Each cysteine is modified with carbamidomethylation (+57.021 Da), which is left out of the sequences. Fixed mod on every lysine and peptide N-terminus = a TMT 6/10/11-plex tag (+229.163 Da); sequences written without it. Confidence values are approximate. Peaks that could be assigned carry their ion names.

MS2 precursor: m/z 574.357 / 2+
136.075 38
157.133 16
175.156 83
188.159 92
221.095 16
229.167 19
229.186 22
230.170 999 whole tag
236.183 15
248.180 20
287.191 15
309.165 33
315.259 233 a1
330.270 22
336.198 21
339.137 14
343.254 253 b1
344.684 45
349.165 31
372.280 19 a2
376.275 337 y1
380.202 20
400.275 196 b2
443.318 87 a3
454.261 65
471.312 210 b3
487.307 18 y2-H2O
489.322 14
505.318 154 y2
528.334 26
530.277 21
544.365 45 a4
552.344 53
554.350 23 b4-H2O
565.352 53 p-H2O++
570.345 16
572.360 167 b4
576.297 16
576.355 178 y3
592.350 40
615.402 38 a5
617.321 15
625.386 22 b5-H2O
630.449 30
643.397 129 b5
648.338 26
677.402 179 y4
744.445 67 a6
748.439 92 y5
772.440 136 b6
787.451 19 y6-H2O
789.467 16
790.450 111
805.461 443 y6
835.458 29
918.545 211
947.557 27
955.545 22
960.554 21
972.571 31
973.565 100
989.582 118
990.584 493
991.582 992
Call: LGATAEK
How sure: 0.99
Other contenders: none in contention
Formula: C45[13C]8H92N10[15N]2O15
Calculated mass: 1146.7014 Da
Bonds covered: 6 of 6
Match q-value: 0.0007
From protein: Vinculin (Vcl, Q64727)
Protein positions: 640-646
Taxon: Mus musculus
Neutral mass: 1146.699 Da
Residues the ladder does not order: none

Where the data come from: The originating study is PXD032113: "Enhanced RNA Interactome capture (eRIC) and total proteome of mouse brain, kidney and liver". In terms of species, the sample is from Mus musculus. Experimental condition: strain: C57BL/6J; genotype: wild type. Digestion of the proteins employed trypsin. Instrument used: Orbitrap Fusion Lumos.